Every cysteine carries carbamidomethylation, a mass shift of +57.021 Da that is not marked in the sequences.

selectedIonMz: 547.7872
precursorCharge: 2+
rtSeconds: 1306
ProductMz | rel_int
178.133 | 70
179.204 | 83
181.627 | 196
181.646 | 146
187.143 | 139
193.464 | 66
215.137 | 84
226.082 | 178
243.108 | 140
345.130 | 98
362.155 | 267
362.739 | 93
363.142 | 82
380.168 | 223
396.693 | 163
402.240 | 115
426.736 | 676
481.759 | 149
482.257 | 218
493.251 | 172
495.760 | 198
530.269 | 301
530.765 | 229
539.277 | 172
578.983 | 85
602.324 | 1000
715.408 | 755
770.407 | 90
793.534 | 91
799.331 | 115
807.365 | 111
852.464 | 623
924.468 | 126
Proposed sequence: NQHIAENIR [near certain, 99%]
Calculated mass: 1093.5629 Da
Matched intensity: 66%
Bond coverage: 4 of 8
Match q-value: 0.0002
From protein: V-type proton ATPase subunit F (VMA7, P39111)
Species: Saccharomyces cerevisiae
Termini: one end was not made by the enzyme
Order not shown by the fragments: N1-Q2, A5-N7, I8-R9
Identified fragments:
ion	m/z
b2-NH3	226.082
b2	243.108
b3-H2O	362.155
b3-NH3	363.142
b3	380.168
y7^2	426.736
y8-H2O^2	481.759
y8-NH3^2	482.257
b4	493.251
p-NH3^2	539.277
y5	602.324
y6	715.408
b7	807.365
y7	852.464

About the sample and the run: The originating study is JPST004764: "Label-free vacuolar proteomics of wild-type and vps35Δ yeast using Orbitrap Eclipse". The sample under study is from Saccharomyces cerevisiae. Recorded for this sample: strain: BY4741; material: isolated vacuoles; genotype: wild type; time: stationary phase. Cleaved with trypsin. Spectra were acquired by HCD fragmentation; the instrument was Orbitrap Eclipse.